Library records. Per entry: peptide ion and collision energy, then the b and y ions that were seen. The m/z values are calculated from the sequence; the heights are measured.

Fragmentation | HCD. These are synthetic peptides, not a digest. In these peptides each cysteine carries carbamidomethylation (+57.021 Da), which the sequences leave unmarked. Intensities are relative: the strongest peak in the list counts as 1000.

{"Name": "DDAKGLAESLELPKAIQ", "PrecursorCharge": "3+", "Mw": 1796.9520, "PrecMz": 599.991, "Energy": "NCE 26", "mz": [147.076, 231.061, 260.160, 278.676, 302.098, 335.218, 400.693, 430.193, 444.209, 456.282, 459.293, 500.751, 556.345, 565.272, 599.838, 621.814, 669.429, 671.336, 734.388, 769.907, 798.472, 800.378, 826.449, 887.411, 911.556, 1000.495, 1129.537, 1242.621], "int": [390, 60, 50, 80, 30, 50, 60, 30, 140, 30, 30, 80, 910, 280, 400, 40, 280, 140, 80, 1000, 380, 280, 840, 460, 30, 130, 350, 150], "ann": ["y1", "b2", "y2", "y5++", "b3", "y6++", "b8++", "b4", "b9++", "y8++", "y4", "b10++", "y5", "b11++", "y11++", "b12++", "y6", "b7", "b14++", "b15++", "y7", "b8", "b16++", "b9", "y8", "b10", "b11", "b12"]}

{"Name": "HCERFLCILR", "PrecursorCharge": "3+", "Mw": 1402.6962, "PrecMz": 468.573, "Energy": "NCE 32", "mz": [175.119, 288.203, 292.124, 298.097, 365.658, 401.287, 422.200, 489.289, 502.215, 553.811, 558.758, 561.318, 615.300, 633.826, 674.402, 821.470], "int": [150, 40, 50, 50, 10, 50, 20, 50, 120, 180, 40, 130, 10, 1000, 60, 60], "ann": ["y1", "y2", "b4++", "b2", "b5++", "y3", "b6++", "y7++", "b7++", "y8++", "b8++", "y4", "b9++", "y9++", "y5", "y6"]}

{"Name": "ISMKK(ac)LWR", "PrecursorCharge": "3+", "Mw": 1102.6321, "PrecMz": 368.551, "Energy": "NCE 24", "mz": [175.119, 201.123, 361.198, 386.745, 452.265, 474.282, 495.781, 644.388, 772.483], "int": [30, 30, 70, 260, 230, 100, 1000, 200, 130], "ann": ["y1", "b2", "y2", "y5++", "y6++", "y3", "y7++", "y4", "y5"]}

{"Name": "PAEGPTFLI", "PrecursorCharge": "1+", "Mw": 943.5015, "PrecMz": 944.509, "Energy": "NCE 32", "mz": [169.097, 245.186, 298.140, 355.161, 392.254, 452.214, 493.302, 553.262, 590.355, 647.376, 700.330, 776.419, 813.414, 847.456], "int": [382, 67, 584, 708, 79, 101, 45, 416, 393, 326, 1000, 67, 742, 56], "ann": ["b2", "y2", "b3", "b4", "y3", "b5", "y4", "b6", "y5", "y6", "b7", "y7", "b8", "y8"]}

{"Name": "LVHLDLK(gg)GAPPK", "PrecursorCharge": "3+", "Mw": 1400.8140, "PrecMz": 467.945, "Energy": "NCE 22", "mz": [147.113, 171.113, 213.160, 244.166, 289.668, 341.218, 350.219, 356.211, 412.255, 412.753, 463.303, 467.279, 469.277, 495.790, 526.809, 531.309, 578.330, 579.835, 595.338, 628.362, 644.872, 691.414, 711.415], "int": [70, 20, 110, 120, 20, 800, 100, 200, 90, 250, 60, 850, 1000, 70, 50, 430, 330, 120, 570, 100, 220, 290, 30], "ann": ["y1", "y3++", "b2", "y2", "b5++", "y3", "b3", "y6++", "y4", "y7++", "b4", "b7++", "y5", "b8++", "y9++", "b9++", "b5", "b10++", "y10++", "b11++", "y11++", "b6", "y6"]}

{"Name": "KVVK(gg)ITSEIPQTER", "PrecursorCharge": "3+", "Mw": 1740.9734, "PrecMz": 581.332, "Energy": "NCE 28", "mz": [175.119, 228.171, 315.664, 327.239, 372.206, 392.258, 405.209, 435.774, 500.295, 533.268, 556.837, 569.377, 630.321, 682.461, 743.405, 783.509, 870.541, 872.447, 959.479, 999.583, 1060.527, 1112.667], "int": [20, 10, 390, 50, 30, 20, 30, 10, 80, 40, 50, 30, 1000, 60, 60, 30, 20, 40, 70, 200, 30, 100], "ann": ["y1", "b2", "y5++", "b3", "y6++", "b6++", "y3", "b7++", "b8++", "y4", "b9++", "b4", "y5", "b5", "y6", "b6", "b7", "y7", "y8", "b8", "y9", "b9"]}

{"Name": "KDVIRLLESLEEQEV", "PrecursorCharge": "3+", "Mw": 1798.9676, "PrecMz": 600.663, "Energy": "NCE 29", "mz": [118.086, 244.129, 247.129, 343.198, 375.187, 419.779, 456.282, 484.300, 527.816, 584.358, 612.383, 648.880, 713.401, 725.467, 777.430, 838.551, 841.952, 967.594, 1054.625, 1167.710, 1296.752, 1425.795], "int": [340, 40, 100, 10, 20, 10, 10, 70, 160, 450, 20, 1000, 840, 30, 660, 70, 360, 90, 50, 60, 60, 40], "ann": ["y1", "b2", "y2", "b3", "y3", "b7++", "b4", "b8++", "b9++", "b10++", "b5", "b11++", "b12++", "b6", "b13++", "b7", "b14++", "b8", "b9", "b10", "b11", "b12"]}

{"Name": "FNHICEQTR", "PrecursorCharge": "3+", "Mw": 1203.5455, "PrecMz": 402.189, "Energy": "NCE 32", "mz": [175.119, 200.092, 256.634, 262.119, 276.167, 336.650, 399.178, 401.171, 403.695, 404.225, 472.224, 529.246, 533.268, 672.292, 693.298, 801.335, 806.383], "int": [430, 20, 40, 30, 680, 10, 930, 30, 10, 670, 240, 180, 590, 100, 1000, 30, 670], "ann": ["y1", "b3++", "b4++", "b2", "y2", "b5++", "b3", "b6++", "y6++", "y3", "y7++", "y8++", "y4", "b5", "y5", "b6", "y6"]}

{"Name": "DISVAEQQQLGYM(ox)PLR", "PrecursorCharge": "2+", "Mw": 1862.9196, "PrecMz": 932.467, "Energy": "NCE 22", "mz": [175.119, 229.118, 288.203, 316.150, 385.256, 415.219, 486.256, 532.291, 615.298, 625.322, 689.843, 695.354, 725.361, 743.357, 752.376, 774.896, 818.412, 865.460, 871.416, 993.519, 999.474, 1112.558, 1121.577, 1169.580, 1249.636, 1332.643, 1378.678, 1449.715, 1479.678], "int": [250, 100, 10, 170, 990, 140, 230, 530, 150, 30, 40, 210, 210, 130, 1000, 160, 330, 450, 150, 350, 190, 280, 300, 60, 200, 80, 160, 120, 50], "ann": ["y1", "b2", "y2", "b3", "y3", "b4", "b5", "y4", "b6", "y10++", "y11++", "y5", "y12++", "b7", "y6", "y13++", "y14++", "y7", "b8", "y8", "b9", "b10", "y9", "b11", "y10", "b12", "y11", "y12", "b13"]}

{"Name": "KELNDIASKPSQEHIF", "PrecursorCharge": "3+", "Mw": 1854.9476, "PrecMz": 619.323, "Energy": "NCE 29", "mz": [166.086, 258.145, 279.170, 371.229, 416.229, 429.211, 493.259, 536.775, 548.803, 572.293, 600.299, 628.835, 686.349, 713.383, 720.870, 743.370, 760.362, 784.420, 789.400, 799.912, 857.415, 864.434, 871.452, 985.510, 999.547, 1072.542, 1143.579], "int": [65, 65, 258, 65, 129, 452, 65, 65, 32, 65, 387, 193, 65, 226, 387, 97, 97, 290, 1000, 258, 838, 258, 290, 32, 129, 65, 65], "ann": ["y1", "b2", "y2", "b3", "y3", "y7++", "y8++", "y9++", "b10++", "y10++", "b5", "y11++", "y12++", "b6", "b13++", "y13++", "y6", "b7", "b14++", "y14++", "y7", "y15++", "b8", "y8", "b9", "y9", "y10"]}

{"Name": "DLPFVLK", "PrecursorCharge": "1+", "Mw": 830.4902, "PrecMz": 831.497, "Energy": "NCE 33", "mz": [147.113, 229.118, 260.197, 326.171, 359.265, 473.239, 506.334, 572.308, 603.386, 685.392, 716.471], "int": [120, 120, 230, 510, 320, 560, 70, 500, 1000, 60, 210], "ann": ["y1", "b2", "y2", "b3", "y3", "b4", "y4", "b5", "y5", "b6", "y6"]}

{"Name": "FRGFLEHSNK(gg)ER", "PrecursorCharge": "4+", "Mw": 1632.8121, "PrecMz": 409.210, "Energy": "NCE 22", "mz": [152.592, 175.119, 254.637, 273.653, 295.483, 304.162, 311.179, 325.500, 330.675, 338.497, 361.198, 374.191, 375.700, 376.191, 425.214, 442.720, 444.230, 487.241, 487.746, 496.255, 508.267, 544.767, 546.299, 563.784, 621.351, 637.318, 660.342, 665.829, 747.374, 750.393], "int": [10, 330, 70, 50, 70, 460, 70, 10, 10, 30, 90, 100, 40, 180, 230, 350, 580, 80, 130, 190, 1000, 250, 100, 320, 170, 100, 20, 40, 50, 240], "ann": ["b2++", "y1", "b4++", "y3++", "y6+++", "y2", "b5++", "b8+++", "y4++", "y7+++", "b3", "y5++", "b6++", "y8+++", "y9+++", "y6++", "b7++", "b11+++", "b8++", "y11+++", "b4", "b9++", "y3", "y8++", "b5", "y9++", "y4", "y10++", "y5", "b6"]}